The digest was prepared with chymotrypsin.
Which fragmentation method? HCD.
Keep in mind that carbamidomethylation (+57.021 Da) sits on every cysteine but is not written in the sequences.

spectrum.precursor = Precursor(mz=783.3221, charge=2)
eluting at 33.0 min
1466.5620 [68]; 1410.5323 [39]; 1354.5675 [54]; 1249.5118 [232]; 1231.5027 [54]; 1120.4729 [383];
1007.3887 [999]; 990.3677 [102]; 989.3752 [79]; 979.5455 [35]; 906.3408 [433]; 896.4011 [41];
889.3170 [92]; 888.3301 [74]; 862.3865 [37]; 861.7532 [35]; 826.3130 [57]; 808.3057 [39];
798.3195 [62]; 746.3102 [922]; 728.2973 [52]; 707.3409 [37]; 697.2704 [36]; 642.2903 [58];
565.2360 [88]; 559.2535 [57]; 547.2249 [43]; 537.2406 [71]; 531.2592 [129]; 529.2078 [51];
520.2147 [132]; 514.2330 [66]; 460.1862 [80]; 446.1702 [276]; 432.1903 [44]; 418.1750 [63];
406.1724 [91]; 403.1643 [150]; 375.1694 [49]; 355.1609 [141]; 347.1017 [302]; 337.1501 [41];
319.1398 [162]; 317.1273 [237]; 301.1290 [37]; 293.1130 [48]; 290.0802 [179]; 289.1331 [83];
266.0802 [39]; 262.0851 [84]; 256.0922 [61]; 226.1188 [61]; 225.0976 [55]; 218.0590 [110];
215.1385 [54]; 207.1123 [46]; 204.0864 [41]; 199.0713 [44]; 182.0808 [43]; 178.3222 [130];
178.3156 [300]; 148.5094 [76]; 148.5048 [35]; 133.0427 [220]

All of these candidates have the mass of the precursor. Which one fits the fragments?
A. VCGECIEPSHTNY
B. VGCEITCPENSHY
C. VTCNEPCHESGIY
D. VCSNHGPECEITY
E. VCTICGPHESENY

Answer: B
b and y ions matched in the spectrum: 6 for A, 13 for B, 2 for C, 2 for D and 2 for E.

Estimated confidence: 99%
Peak assignments: 133.0427 (immonium C(cam)), 182.0808 (y(1)), 215.1385 (int(IT)), 218.0590 (int(GC)), 225.0976 (int(SH)), 262.0851 (int(TC)), 289.1331 (a(3)), 290.0802 (int(CE)), 301.1290 (y(2)-H2O), 317.1273 (b(3)), 319.1398 (y(2)), 347.1017 (int(GCE)), 375.1694 (int(ITC)), 403.1643 (int(CEI)), 406.1724 (y(3)), 418.1750 (a(4)), 446.1702 (b(4)), 460.1862 (int(GCEI)), 520.2147 (y(4)), 531.2592 (a(5)), 559.2535 (b(5)), 565.2360 (int(PENSH)), 642.2903 (b(6)-H2O), 728.2973 (y(6)-H2O), 746.3102 (y(6)), 888.3301 (y(7)-H2O), 889.3170 (y(7)-NH3), 906.3408 (y(7)), 989.3752 (y(8)-H2O), 990.3677 (y(8)-NH3), 1007.3887 (y(8)), 1120.4729 (y(9)), 1231.5027 (y(10)-H2O), 1249.5118 (y(10)), 1466.5620 (y(12))